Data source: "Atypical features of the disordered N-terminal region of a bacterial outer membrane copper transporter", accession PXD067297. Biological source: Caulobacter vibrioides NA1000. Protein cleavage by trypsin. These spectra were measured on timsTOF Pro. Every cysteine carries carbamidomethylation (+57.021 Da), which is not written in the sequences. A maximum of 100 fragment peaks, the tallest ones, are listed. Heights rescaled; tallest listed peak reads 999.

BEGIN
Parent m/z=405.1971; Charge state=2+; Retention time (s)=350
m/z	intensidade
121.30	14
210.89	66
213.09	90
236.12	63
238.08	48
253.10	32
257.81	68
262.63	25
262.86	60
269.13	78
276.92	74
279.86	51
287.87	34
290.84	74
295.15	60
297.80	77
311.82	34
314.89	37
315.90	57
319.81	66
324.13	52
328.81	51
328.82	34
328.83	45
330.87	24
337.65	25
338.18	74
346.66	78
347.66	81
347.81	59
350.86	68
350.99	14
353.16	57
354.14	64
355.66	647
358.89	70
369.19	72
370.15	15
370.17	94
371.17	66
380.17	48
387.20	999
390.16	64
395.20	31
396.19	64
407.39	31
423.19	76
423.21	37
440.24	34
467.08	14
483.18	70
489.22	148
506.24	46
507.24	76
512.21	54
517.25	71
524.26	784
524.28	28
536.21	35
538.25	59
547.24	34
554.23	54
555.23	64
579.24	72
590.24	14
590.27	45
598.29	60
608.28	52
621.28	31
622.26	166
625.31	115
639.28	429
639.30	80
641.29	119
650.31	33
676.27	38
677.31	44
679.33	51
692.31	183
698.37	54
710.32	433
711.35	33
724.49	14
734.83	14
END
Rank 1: VADHPDR - 95%
Monoisotopic mass: 808.3828 Da | Cleavages seen: 4 of 6 | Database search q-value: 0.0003 | Observed mass: 808.380 Da | Residues the ladder does not order: P5-R7
Ions assigned: 213.09 internal-PD; 262.63 y4 2+; 324.13 internal-ADH; 346.66 y6-H2O 2+; 355.66 y6 2+; 369.19 y3-H2O; 370.17 y3-NH3; 387.20 y3; 395.20 a4; 396.19 parent-H2O 2+; 423.19 b4; 506.24 y4-H2O; 507.24 y4-NH3; 524.26 y4; 621.28 y5-H2O; 622.26 y5-NH3; 639.28 y5; 692.31 y6-H2O; 710.32 y6